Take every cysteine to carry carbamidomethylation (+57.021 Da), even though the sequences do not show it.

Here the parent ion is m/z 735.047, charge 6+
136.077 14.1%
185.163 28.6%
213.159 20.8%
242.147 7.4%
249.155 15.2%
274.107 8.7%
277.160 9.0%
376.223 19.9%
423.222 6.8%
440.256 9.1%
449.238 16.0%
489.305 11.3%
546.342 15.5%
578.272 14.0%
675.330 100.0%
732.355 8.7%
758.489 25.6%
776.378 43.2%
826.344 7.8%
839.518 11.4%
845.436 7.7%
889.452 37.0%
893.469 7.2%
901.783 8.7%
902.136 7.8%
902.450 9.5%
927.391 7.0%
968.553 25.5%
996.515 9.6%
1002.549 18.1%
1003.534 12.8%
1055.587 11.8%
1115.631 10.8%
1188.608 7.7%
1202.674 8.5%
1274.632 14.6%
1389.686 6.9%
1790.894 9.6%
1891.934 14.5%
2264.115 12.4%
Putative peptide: LVYLLRPPVESCSSTPTLQTGDVTTEDDKSLLLTPEHHR (confidence 90%)
Chemical formula: C191H310N52O65S | Stretches of unproven order: L1-V2, L5-R6, P7-T15, P16-Q19, T20-V23, E26-K29, H37-R39
Interpreted peaks: 449.24 y3 | 578.27 y4 | 675.33 y5 | 776.38 y6 | 889.45 y7 | 1002.55 y8 | 1115.63 y9 | 1202.67 y10 | 845.44 y14^2+ | 1790.89 y15 | 1891.93 y16 | 2264.12 y20 | 901.78 y24^3+ | 213.16 b2 | 376.22 b3 | 489.31 b4 | 758.49 b6 | 185.16 a2 | 242.15 int. LQ | 423.22 int. PPVE | 546.34 int. YLLR | 136.08 imm. Y

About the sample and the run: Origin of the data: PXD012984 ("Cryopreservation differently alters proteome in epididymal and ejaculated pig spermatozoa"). Taxonomy: Sus scrofa domesticus. The study compares the proteome of fresh and frozen-thawed boar spermatozoa taken from the cauda epididymis and from the ejaculate of the same boars, which differ in how well they survive freezing. Four sperm sources (fresh and frozen-thawed, epididymal and ejaculated) were quantified by SWATH with three technical replicates each. Sperm pellets extracted in urea/thiourea/CHAPS buffer, cleaned by 1D SDS-PAGE, in-gel trypsin digestion; nanoLC C18 180 min gradient on TripleTOF 5600, data-dependent acquisition for the spectral library and SWATH for quantification. Sample details: material: spermatozoa. The protease here was trypsin. Analysis was carried out on TripleTOF 5600.